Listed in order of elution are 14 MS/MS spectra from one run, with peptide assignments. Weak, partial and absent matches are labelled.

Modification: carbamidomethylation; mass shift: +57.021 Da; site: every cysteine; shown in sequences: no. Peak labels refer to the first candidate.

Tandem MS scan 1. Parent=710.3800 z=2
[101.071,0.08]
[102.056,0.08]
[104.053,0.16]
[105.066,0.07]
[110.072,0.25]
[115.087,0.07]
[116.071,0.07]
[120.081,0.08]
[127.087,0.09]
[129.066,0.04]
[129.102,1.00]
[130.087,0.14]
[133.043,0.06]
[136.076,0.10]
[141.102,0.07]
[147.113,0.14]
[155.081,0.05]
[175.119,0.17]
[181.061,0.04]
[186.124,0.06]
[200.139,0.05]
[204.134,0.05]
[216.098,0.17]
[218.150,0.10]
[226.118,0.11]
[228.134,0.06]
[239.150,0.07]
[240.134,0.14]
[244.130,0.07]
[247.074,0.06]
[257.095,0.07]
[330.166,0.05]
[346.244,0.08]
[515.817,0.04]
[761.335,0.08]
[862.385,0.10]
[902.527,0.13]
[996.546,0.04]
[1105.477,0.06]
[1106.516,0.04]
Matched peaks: y1 +K = 147.113, y2 +A = 218.150, y3 +K = 346.244, y8 = 902.527, y9^2 +K = 515.817, y1-18 = 129.102, y1-17 = 130.087, y2-18 = 200.139, b2-18 = 257.095, a1 = 116.071, int. SEL = 330.166, imm. Q = 101.071, imm. E = 102.056, imm. M = 104.053
Peptide call: (ac)-TMDKSELVQKAK - highly likely
Source protein: 14-3-3 protein beta/alpha (YWHAB, P31946); Neutral mass: 1418.745 Da

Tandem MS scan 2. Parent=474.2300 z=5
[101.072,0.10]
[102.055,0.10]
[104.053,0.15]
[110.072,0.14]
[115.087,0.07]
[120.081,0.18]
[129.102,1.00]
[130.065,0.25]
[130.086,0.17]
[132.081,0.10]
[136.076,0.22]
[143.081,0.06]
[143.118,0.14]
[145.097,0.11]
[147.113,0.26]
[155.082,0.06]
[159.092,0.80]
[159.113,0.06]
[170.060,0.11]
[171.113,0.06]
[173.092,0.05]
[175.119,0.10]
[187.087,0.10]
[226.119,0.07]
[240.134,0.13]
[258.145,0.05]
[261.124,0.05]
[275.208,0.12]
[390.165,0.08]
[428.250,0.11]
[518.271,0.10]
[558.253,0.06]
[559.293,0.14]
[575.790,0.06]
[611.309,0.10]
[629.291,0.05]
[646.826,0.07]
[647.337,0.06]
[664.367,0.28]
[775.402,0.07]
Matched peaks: y1 +K = 147.113, y2 +K = 275.208, y5 +PYE = 664.367, y9^2 = 575.790, y10^2 +A = 611.309, y11^2 +A = 646.826, b4 = 428.250, b5 +M = 559.293, y1-18 = 129.102, y1-17 = 130.086, y5-17 = 647.337, y6-17 = 775.402, int. AA-28 = 115.087, int. AA = 143.081, int. LG-28 = 143.118, int. TA-28 = 145.097, int. TA-18 = 155.082, int. LG = 171.113, int. TA = 173.092, int. QP = 226.119, int. EK-18 = 240.134, int. EK = 258.145, int. PY = 261.124, int. PYE = 390.165, imm. Q = 101.072, imm. E = 102.055, imm. M = 104.053, imm. Y = 136.076, imm. W = 159.092
Peptide call: KLGEMWNN(deam)TAADDKQPYEKK - about even; KLGEMWN(deam)NTAADDKQPYEKK - about even
Source protein: High mobility group protein B1 (HMGB1, P09429); Neutral mass: 2366.114 Da

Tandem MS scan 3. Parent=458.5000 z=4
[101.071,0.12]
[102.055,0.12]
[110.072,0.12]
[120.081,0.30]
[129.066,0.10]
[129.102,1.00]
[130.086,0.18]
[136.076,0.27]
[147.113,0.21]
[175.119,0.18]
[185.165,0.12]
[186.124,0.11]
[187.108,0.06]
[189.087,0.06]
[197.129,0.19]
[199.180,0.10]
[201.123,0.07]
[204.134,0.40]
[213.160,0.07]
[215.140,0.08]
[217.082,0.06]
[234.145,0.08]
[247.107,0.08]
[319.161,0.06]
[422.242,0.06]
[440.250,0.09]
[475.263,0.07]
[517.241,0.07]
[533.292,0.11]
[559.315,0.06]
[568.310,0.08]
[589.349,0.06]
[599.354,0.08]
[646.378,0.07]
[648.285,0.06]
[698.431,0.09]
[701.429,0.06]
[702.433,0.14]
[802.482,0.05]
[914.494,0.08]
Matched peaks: y1 +K = 147.113, y2 +G = 204.134, y3 +D = 319.161, y6 +RIL = 701.429, y7 +T = 802.482, y10^2 +SEV = 559.315, y1-18 = 129.102, y1-17 = 130.086, y2-18 = 186.124, y2-17 = 187.108, b4-18 = 440.250, b5-18 = 568.310, a1 = 102.055, a2 = 215.140, imm. Q = 101.071
Peptide call: EIKSQQSEVTRILDGK - highly likely
Source protein: SH3 domain-binding glutamic acid-rich-like protein 3 (SH3BGRL3, Q9H299); Neutral mass: 1829.971 Da

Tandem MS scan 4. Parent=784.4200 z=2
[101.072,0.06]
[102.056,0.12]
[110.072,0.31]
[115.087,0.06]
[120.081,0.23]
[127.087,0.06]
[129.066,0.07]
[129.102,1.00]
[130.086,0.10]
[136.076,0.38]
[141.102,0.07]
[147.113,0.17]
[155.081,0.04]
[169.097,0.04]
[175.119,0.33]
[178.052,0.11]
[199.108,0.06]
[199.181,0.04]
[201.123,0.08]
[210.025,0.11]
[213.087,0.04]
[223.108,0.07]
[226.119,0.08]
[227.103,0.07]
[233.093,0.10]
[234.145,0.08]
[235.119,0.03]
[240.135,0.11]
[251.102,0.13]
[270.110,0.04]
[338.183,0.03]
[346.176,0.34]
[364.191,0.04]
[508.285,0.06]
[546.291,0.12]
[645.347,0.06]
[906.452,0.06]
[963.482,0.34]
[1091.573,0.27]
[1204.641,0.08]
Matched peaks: y1 +R = 175.119, y2 +Y = 338.183, y4 +AV = 508.285, y5 +H = 645.347, y7 +NF = 906.452, y8 +G = 963.482, y9 +K = 1091.573, y9^2 = 546.291, b2 +YS = 251.102, b3 +L = 364.191, b2-18 = 233.093, b3-18 = 346.176, a2 = 223.108, int. SL = 201.123, imm. H = 110.072, imm. F = 120.081, imm. Y = 136.076
Peptide call: YSLIKGNFHAVYR - almost certain
Source protein: Protein S100-A8 (S100A8, P05109); Neutral mass: 1566.825 Da

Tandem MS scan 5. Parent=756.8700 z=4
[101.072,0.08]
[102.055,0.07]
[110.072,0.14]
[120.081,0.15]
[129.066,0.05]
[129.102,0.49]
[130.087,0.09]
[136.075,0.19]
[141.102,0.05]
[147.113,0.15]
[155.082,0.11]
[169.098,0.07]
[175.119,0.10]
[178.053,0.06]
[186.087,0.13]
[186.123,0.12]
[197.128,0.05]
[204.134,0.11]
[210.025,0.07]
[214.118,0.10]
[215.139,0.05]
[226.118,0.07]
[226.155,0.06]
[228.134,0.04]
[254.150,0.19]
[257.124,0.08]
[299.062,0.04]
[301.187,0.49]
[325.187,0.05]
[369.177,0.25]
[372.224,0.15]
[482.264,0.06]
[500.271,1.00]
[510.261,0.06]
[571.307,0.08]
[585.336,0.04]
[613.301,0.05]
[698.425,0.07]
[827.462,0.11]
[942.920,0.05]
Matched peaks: y1 +K = 147.113, y2 +G = 204.134, y3 +P = 301.187, y4 +A = 372.224, y6 +NV = 585.336, y7 +I = 698.425, y8 +E = 827.462, b10^2 = 613.301, b17^2 = 942.920, y1-18 = 129.102, y1-17 = 130.087, y2-18 = 186.123, b2-17 = 226.118, int. VAPG = 325.187, imm. Q = 101.072, imm. E = 102.055, imm. H = 110.072
Peptide call: KNHKEEMSQLTGQNSGDVN(deam)VEINVAPGK - about even; KNHKEEMSQLTGQN(deam)SGDVNVEINVAPGK - less likely; KNHKEEMSQLTGQ(deam)NSGDVNVEINVAPGK - less likely
Neutral mass: 3023.451 Da

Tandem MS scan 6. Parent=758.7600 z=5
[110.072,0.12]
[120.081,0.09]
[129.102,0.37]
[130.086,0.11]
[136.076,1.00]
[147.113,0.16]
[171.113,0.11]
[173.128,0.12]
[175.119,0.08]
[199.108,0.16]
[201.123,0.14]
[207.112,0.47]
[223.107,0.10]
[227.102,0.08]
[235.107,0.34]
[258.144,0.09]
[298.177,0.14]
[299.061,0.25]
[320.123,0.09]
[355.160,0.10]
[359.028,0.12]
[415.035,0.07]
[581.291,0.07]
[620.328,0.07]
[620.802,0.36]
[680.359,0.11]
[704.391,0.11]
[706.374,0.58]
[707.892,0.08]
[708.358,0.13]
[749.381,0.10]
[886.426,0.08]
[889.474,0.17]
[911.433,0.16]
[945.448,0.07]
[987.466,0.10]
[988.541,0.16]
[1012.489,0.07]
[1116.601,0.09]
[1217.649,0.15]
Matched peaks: y1 +K = 147.113, y6 = 620.328, y7 +E = 749.381, y8 +H = 886.426, y9 +T = 987.466, y24^3 = 945.448, b2 +YA = 235.107, y1-18 = 129.102, y1-17 = 130.086, y2-18 = 258.144, y16-18^2 = 911.433, a2 = 207.112, int. TP-28 = 171.113, int. LS-28 = 173.128, int. TP = 199.108, int. LS = 201.123, int. PE = 227.102, imm. H = 110.072, imm. Y = 136.076
Peptide call: YAASSYLSLTPEQ(deam)WKSHKSYSCQVTHEGSTVEK - less likely; YAASSYLSLTPEQWKSHKSYSCQ(deam)VTHEGSTVEK - less likely; YAASSYLSLTPEQWKSHKSYSCQVTHEGSTVEK selected as M+1 - less likely
Neutral mass: 3788.764 Da

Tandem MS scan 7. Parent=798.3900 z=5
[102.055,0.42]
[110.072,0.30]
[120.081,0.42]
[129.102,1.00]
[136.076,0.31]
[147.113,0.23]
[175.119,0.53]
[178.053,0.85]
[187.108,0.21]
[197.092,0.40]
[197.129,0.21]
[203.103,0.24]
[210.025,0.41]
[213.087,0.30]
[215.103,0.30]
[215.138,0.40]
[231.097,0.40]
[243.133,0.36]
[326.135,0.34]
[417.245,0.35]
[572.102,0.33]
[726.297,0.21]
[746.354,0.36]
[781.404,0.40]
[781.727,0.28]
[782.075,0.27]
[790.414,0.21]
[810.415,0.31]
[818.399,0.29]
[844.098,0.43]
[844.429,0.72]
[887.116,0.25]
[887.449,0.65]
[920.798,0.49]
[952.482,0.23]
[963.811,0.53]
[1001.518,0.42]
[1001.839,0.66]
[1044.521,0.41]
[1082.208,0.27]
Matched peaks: y1 +R = 175.119, y3 +LE = 417.245, y8 = 818.399, y14^2 = 790.414, y21^3 = 781.404, y22^3 +S = 810.415, y23^3 +T = 844.098, y24^3 +E = 887.116, y25^3 +T = 920.798, y26^3 +E = 963.811, y27^3 +L = 1001.518, y28^3 +E = 1044.521, y29^3 +L = 1082.208, b2 +(ac)-AT = 215.103, b2-18 = 197.092, b3-18 = 326.135, b7-18 = 726.297, a2 = 187.108, int. TE-28 = 203.103, int. TE-18 = 213.087, int. EL-28 = 215.138, int. TE = 231.097, int. EL = 243.133, imm. E = 102.055, imm. H = 110.072, y23^3 M+1 = 844.429, y24^3 M+1 = 887.449
Peptide call: (ac)-ATEGDVELELETETSGPERPPEKPRKHDSGAADLER - highly likely
Source protein: Huntingtin-interacting protein K (HYPK, Q9NX55); Neutral mass: 3986.914 Da

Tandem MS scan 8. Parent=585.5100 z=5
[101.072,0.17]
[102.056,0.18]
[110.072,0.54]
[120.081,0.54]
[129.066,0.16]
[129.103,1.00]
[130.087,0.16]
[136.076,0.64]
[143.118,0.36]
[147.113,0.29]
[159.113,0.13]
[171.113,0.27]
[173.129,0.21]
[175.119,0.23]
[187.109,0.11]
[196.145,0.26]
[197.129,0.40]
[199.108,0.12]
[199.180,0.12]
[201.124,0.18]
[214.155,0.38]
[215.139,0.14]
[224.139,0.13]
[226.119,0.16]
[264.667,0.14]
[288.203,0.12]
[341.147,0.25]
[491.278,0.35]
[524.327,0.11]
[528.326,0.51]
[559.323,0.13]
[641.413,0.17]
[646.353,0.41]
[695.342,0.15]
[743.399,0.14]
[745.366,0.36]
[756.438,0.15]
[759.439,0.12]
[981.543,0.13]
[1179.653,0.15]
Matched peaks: y1 +K = 147.113, y4 +PQR = 528.326, y4^2 = 264.667, y5 +L = 641.413, y6 +D = 756.438, y8 +PQ = 981.543, y8^2 = 491.278, y10 +PT = 1179.653, y1-18 = 129.103, y1-17 = 130.087, b2-18 = 224.139, a1 = 101.072, a2 = 214.155, int. AGP = 226.119, int. PQD = 341.147, imm. H = 110.072
Peptide call: QLPSAGPDKN(deam)LVTGDHIPTPQDLPQRK - about even; Q(deam)LPSAGPDKNLVTGDHIPTPQDLPQRK - less likely
Neutral mass: 2922.514 Da

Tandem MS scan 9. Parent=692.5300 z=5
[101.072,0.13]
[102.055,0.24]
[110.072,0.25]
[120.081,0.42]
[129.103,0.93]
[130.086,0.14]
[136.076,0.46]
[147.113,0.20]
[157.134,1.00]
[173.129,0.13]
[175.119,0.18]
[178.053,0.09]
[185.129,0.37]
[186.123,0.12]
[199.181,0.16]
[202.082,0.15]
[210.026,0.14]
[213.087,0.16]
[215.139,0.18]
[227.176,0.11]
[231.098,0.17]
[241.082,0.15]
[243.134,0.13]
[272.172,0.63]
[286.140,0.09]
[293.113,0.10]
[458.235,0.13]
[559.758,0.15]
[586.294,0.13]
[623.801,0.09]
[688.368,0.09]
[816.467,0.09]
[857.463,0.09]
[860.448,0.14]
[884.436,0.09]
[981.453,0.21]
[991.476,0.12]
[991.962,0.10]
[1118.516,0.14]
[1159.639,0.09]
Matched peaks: y1 +R = 175.119, y2 +P = 272.172, y4 +GE = 458.235, y5 +Q = 586.294, y9 = 981.453, y10 +H = 1118.516, y10^2 = 559.758, y11^2 +K = 623.801, y16^2 = 991.476, y22^3 = 884.436, b2 +AL = 185.129, a2 = 157.134, int. GK = 186.123, int. NS = 202.082, int. LE-28 = 215.139, int. LE = 243.134, int. YE = 293.113, imm. Q = 101.072, imm. E = 102.055, imm. H = 110.072, imm. Y = 136.076
Peptide call: ALEESN(deam)YELEGKIKEWYEKHGNSHQGEPR - more likely than not; ALEESNYELEGKIKEWYEKHGNSHQGEPR selected as M+1 - less likely
Source protein: Keratin, type I cytoskeletal 10 (KRT10, P13645); Neutral mass: 3457.614 Da

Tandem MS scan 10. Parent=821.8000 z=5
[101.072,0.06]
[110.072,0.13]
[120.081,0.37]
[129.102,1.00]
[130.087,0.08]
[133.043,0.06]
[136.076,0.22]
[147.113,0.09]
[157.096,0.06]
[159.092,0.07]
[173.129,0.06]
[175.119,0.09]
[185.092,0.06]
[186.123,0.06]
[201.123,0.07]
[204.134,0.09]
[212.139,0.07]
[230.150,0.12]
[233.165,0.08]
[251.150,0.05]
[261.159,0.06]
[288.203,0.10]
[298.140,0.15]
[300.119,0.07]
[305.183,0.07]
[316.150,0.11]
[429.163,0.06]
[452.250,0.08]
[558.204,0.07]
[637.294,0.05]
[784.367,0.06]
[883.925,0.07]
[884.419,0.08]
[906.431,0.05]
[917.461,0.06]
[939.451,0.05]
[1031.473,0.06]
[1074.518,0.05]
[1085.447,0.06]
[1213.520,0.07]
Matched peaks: y1 +K = 147.113, y2 +G = 204.134, y3 +T = 305.183, y4 +F = 452.250, y8 = 884.419, y16^2 = 883.925, b2 +TK = 230.150, b9 = 1031.473, b28^3 = 1074.518, y1-18 = 129.102, y1-17 = 130.087, y2-18 = 186.123, b2-18 = 212.139, int. PSD = 300.119, int. PSDE = 429.163, int. PSDEE = 558.204, imm. Q = 101.072, imm. H = 110.072, imm. F = 120.081, imm. Y = 136.076
Peptide call: TKPSDEEMLFIYGHYKQATVGDINTERPGM(ox)LDFTGK - highly likely
Source protein: Acyl-CoA-binding protein (DBI, P07108); Neutral mass: 4103.964 Da

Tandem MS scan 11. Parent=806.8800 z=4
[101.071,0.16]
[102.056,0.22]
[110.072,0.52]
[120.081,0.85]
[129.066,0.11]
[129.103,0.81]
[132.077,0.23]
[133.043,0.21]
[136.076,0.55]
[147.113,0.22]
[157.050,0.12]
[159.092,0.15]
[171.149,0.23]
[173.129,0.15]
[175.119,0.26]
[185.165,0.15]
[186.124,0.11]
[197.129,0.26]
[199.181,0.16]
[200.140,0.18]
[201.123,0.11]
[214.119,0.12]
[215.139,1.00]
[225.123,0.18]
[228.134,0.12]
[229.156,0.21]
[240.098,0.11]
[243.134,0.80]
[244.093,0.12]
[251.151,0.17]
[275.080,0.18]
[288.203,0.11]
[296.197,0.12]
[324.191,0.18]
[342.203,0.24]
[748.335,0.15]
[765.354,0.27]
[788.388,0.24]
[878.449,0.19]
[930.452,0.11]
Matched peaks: y1 +K = 147.113, y6 = 765.354, y7 +I = 878.449, y13^2 = 748.335, b2 +EL = 243.134, b3 +V = 342.203, y1-18 = 129.103, b2-18 = 225.123, b3-18 = 324.191, a1 = 102.056, a2 = 215.139, int. IS-28 = 173.129, int. IS = 201.123, int. NE = 244.093, int. IH = 251.151, int. CN = 275.080, imm. H = 110.072, imm. F = 120.081, imm. C(cam) = 133.043
Peptide call: ELVVN(deam)CCTEFIHLISSEANEICNKSEK - less likely; ELVVNCCTEFIHLISSEANEICNKSEK selected as M+1 - less likely; ELVVNCCTEFIHLISSEAN(deam)EICNKSEK - less likely
Neutral mass: 3223.491 Da

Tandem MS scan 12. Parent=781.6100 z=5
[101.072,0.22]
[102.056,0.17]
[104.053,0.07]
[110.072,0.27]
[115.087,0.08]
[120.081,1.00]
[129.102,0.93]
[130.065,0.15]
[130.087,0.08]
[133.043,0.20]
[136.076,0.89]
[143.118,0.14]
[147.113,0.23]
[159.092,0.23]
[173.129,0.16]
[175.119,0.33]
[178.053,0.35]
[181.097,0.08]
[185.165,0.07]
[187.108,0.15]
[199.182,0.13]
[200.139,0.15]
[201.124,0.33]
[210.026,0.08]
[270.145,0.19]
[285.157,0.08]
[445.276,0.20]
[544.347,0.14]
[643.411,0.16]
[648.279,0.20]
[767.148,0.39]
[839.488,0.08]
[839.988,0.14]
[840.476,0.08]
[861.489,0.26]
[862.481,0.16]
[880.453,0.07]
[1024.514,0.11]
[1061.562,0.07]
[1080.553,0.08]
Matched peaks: y1 +K = 147.113, y4 +GQL = 445.276, y5 +V = 544.347, y6 +V = 643.411, y8 +SM = 861.489, b2 +LS = 201.124, b19^2 = 1080.553, y1-18 = 129.102, y1-17 = 130.087, b3-18 = 270.145, a2 = 173.129, int. VGQ = 285.157, imm. Q = 101.072, imm. M = 104.053, imm. H = 110.072, imm. F = 120.081, imm. C(cam) = 133.043
Peptide call: LSSLPFQKIQHSITAQDHQPTPDSCIISMVVGQLK - about even
Neutral mass: 3903.014 Da

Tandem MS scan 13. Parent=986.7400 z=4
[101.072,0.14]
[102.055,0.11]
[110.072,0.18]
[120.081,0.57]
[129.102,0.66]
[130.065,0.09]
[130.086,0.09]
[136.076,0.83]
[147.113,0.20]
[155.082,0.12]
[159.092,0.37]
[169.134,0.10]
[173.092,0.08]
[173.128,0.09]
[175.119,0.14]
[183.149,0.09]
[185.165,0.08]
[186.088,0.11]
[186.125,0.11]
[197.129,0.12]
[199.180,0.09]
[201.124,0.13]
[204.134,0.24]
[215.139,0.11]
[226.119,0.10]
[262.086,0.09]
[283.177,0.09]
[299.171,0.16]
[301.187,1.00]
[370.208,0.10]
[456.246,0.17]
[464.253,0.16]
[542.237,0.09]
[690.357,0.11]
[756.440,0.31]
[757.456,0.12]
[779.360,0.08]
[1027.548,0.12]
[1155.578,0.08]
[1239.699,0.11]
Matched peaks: y1 +K = 147.113, y2 +G = 204.134, y3 +P = 301.187, y4 +Y = 464.253, y7 +DEA = 779.360, b7 = 756.440, y1-18 = 129.102, y1-17 = 130.086, y2-18 = 186.125, y3-18 = 283.177, b2-17 = 226.119, b7-17^2 = 370.208, int. PG = 155.082, int. VP-28 = 169.134, int. QG = 186.088, int. VP = 197.129, int. IT = 215.139, int. TC = 262.086, int. GQL = 299.171, imm. Q = 101.072, imm. E = 102.055, imm. F = 120.081, imm. Y = 136.076
Peptide call: KNPFGLVPVLEN(deam)SQGQLIYESAITCEYLDEAYPGK - less likely; KNPFGLVPVLENSQ(deam)GQLIYESAITCEYLDEAYPGK - less likely; KNPFGLVPVLENSQGQ(deam)LIYESAITCEYLDEAYPGK - less likely; KNPFGLVPVLENSQGQLIYESAITCEYLDEAYPGK selected as M+1 - less likely
Neutral mass: 3942.931 Da

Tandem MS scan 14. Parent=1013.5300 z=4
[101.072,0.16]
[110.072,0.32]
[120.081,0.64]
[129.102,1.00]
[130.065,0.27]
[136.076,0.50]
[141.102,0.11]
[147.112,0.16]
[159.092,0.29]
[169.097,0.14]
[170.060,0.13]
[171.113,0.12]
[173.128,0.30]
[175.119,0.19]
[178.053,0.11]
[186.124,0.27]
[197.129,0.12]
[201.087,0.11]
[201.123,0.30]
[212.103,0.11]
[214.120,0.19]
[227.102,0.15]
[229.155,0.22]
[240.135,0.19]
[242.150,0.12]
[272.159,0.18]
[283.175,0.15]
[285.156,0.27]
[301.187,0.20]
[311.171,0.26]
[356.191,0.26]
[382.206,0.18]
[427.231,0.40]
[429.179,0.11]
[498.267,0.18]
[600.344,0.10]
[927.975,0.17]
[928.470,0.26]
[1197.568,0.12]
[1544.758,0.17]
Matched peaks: y1 +R = 175.119, y9 = 1197.568, y12 +PLH = 1544.758, y16^2 = 927.975, b3 +AAA = 214.120, b4 +A = 285.156, b5 +A = 356.191, b6 +A = 427.231, b7 +A = 498.267, a3 = 186.124, int. PGG = 212.103, int. AAP = 240.135, int. LSA = 272.159, int. AAAP = 311.171, imm. Q = 101.072, imm. H = 110.072, imm. F = 120.081, imm. W = 159.092, y16^2 M+1 = 928.470
Peptide call: AAAAAAAPEPPLGLQQLSALQPEPGGVPLHSSWTFWLDR selected as M+1 - about even
Neutral mass: 4050.091 Da (M+1 peak)

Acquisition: Organism: Homo sapiens. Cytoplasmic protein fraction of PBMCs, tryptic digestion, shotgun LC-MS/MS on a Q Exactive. Sample conditions: material: peripheral blood mononuclear cells; treatment: inflammatory stimulation; extract: cytoplasmic protein fraction; method: Q Exactive, shotgun LC-MS/MS. Protein digestion was performed with trypsin. MS2 fragmentation method: HCD.